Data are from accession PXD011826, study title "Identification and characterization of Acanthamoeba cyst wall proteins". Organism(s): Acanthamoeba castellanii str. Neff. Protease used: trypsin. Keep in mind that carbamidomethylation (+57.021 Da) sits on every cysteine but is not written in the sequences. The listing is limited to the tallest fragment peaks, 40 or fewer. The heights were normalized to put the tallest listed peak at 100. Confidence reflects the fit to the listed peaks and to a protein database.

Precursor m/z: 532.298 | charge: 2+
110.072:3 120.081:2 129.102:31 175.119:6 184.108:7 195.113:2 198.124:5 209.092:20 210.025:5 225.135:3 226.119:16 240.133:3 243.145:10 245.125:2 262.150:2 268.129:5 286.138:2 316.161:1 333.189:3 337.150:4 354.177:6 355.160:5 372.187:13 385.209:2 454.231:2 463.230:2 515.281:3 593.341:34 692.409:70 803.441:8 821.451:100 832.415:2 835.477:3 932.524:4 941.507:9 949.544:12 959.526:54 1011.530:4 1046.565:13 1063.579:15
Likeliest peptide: NKEVIFASR
Confidence in the match: 0.99
Other contenders: none
PTMs: none
Calculated monoisotopic mass: 1062.5822 Da
Bond coverage: 7 of 8
Organism: Acanthamoeba castellanii
Observed mass: 1062.581 Da
Marked peaks: y1 at 175.119 | y2 at 262.150 | y3 at 333.189 | y5 at 593.341 | y6 at 692.409 | y7 at 821.451 | y8 at 949.544 | b2 at 243.145 | b3 at 372.187 | y2-NH3 at 245.125 | y3-NH3 at 316.161 | y4-NH3 at 463.230 | y7-H2O at 803.441 | y8-NH3 at 932.524 | b2-H2O at 225.135 | b2-NH3 at 226.119 | b3-H2O at 354.177 | b3-NH3 at 355.160 | b4-NH3 at 454.231 | imm. F at 120.081